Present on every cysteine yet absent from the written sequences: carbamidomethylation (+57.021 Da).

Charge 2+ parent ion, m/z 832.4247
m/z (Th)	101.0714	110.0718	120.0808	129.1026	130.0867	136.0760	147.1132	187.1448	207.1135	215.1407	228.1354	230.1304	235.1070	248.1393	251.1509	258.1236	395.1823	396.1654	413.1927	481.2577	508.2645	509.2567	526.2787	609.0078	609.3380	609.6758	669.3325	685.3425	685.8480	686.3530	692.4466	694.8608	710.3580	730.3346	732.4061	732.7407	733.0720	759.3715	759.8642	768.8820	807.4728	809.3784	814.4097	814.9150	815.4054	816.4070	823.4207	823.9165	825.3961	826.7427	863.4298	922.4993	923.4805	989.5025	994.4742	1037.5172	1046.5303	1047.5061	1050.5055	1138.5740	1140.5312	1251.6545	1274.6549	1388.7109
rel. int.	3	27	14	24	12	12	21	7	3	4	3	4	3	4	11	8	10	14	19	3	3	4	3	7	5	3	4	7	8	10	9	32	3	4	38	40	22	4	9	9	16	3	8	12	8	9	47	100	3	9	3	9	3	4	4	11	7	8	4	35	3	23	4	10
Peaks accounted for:
ion	m/z
y1	147.1132
y5	692.4466
y6	807.4728
y7	922.4993
y8	1037.5172
y9	1138.5740
y10	1251.6545
y11	1388.7109
y11++	694.8608
b3	413.1927
b4	526.2787
b12++	759.3715
y1-H2O	129.1026
y1-NH3	130.0867
y11-H2O++	685.8480
y11-NH3++	686.3530
b2-H2O	258.1236
b3-H2O	395.1823
b3-NH3	396.1654
b4-H2O	508.2645
b4-NH3	509.2567
b11-NH3++	669.3325
a1	101.0714
a2	248.1393
prec-H2O++	823.4207
prec-NH3++	823.9165
internal-LT-CO	187.1448
internal-LT	215.1407
internal-HL	251.1509
Imm-H	110.0718
Imm-F	120.0808
Imm-Y	136.0760
What it could be: {"QFHLTDDDLLRYK": 0.99}
Chemical formula: C75H114N20O23 | Calculated monoisotopic mass: 1662.8366 Da | Intensity explained: 67% | Organism: Homo sapiens

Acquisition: Sampled organism(s): Homo sapiens. Sample details: method: Q Exactive, LC-MS/MS. Cleavage enzyme: trypsin. Method used for fragmentation: HCD.